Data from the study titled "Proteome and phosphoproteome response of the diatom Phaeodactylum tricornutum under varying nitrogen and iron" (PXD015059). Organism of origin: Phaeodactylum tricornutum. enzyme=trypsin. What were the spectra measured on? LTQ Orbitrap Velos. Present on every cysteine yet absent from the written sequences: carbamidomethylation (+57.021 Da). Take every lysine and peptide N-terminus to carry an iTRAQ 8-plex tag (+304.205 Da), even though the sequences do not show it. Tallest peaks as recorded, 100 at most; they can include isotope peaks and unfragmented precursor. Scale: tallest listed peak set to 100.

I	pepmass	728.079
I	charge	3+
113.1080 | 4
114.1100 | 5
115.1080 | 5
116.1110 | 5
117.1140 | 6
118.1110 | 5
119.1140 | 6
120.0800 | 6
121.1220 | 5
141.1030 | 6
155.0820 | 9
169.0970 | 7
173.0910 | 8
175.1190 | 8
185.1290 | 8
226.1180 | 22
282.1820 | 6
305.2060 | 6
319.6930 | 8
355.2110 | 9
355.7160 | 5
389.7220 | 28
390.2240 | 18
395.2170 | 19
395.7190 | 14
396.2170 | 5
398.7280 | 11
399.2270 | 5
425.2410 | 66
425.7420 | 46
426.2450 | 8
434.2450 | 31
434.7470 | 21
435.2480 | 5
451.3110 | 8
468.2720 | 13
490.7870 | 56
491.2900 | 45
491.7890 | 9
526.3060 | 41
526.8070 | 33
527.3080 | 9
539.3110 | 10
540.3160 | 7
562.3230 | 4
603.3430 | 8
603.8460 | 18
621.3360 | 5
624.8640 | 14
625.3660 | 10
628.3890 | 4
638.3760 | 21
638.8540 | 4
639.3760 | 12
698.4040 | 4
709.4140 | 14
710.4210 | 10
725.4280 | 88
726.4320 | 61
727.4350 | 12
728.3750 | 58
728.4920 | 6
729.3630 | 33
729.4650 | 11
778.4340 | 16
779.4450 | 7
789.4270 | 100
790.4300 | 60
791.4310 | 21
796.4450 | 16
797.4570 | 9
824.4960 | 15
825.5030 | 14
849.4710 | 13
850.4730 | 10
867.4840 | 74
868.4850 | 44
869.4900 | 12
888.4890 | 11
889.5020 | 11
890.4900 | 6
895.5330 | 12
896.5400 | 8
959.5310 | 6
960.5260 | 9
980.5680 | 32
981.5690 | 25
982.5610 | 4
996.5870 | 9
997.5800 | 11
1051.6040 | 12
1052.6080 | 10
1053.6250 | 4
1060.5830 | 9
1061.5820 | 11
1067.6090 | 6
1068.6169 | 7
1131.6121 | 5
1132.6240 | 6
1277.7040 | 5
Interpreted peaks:
m/z 113.1080: tag reporter
m/z 114.1100: tag reporter
m/z 115.1080: tag reporter
m/z 116.1110: tag reporter
m/z 117.1140: tag reporter
m/z 118.1110: tag reporter
m/z 119.1140: tag reporter
m/z 121.1220: tag reporter
m/z 175.1190: y1
m/z 282.1820: int. PAL
m/z 395.2170: y7^2
m/z 395.7190: y7^2 M+1
m/z 396.2170: y7^2 M+2
m/z 468.2720: b1
m/z 539.3110: b2
m/z 540.3160: b2 M+1
m/z 621.3360: y5
m/z 638.3760: b3
m/z 639.3760: b3 M+1
m/z 709.4140: b4
m/z 710.4210: b4 M+1
m/z 725.4280: y7-64
m/z 726.4320: y7-64 M+1
m/z 727.4350: y7-64 M+2
m/z 778.4340: b5-18
m/z 789.4270: y7
m/z 790.4300: y7 M+1
m/z 791.4310: y7 M+2
m/z 796.4450: b5
m/z 824.4960: y8-64
m/z 825.5030: y8-64 M+1
m/z 849.4710: b6-18
m/z 850.4730: b6-18 M+1
m/z 867.4840: b6
m/z 868.4850: b6 M+1
m/z 869.4900: b6 M+2
m/z 888.4890: y8
m/z 895.5330: y9-64
m/z 896.5400: y9-64 M+1
m/z 959.5310: y9
m/z 980.5680: b7
m/z 981.5690: b7 M+1
m/z 1051.6040: b8
m/z 1052.6080: b8 M+1
m/z 1060.5830: y10
m/z 1061.5820: y10 M+1
m/z 1067.6090: y11-64
m/z 1068.6169: y11-64 M+1
m/z 1131.6121: y11
m/z 1132.6240: y11 M+1
Candidate sequences:
1. YAVASALAATAVPALVM[+15.9949]SR (prob. 0.99)
Intensity explained: 53% | Bonds covered: 14 of 18 | Observed mass: 2181.215 Da | Residues the ladder does not order: P13-A14, L15-S18